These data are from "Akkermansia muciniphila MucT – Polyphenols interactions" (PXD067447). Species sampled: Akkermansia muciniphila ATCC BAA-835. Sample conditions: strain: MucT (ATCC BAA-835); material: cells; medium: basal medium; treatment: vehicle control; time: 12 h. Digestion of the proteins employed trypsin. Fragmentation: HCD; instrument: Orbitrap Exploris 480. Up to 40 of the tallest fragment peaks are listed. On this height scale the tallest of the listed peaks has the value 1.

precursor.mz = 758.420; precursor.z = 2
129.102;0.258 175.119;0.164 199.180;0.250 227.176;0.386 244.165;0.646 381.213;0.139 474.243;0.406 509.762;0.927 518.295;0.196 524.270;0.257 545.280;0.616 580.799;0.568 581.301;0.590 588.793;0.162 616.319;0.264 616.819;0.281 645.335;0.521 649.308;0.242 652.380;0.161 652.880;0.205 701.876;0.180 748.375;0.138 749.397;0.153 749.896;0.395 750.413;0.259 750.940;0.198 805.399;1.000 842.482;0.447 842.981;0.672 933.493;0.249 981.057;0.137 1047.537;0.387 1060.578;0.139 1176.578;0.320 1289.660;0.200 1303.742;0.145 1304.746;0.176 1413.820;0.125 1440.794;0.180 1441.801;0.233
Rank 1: LLLENKGVNSAAMR
Estimated confidence: 0.99
Also possible: n/a
Modifications: none; Matched intensity: 34%; Bonds covered: 9 of 13; Protein match: Transcription termination factor Rho (rho, B2UR37); Position in protein: 204-217; Species: Akkermansia muciniphila; Precursor neutral mass: 1514.825 Da; Residues whose order the peaks leave open: N9-M13
Ions assigned:
175.119  y1
649.308  y6
748.375  y7
805.399  y8
933.493  y9
1047.537  y10
524.270  y10++
1176.578  y11
588.793  y11++
1289.660  y12
645.335  y12++
701.876  y13++
227.176  b2
199.180  a2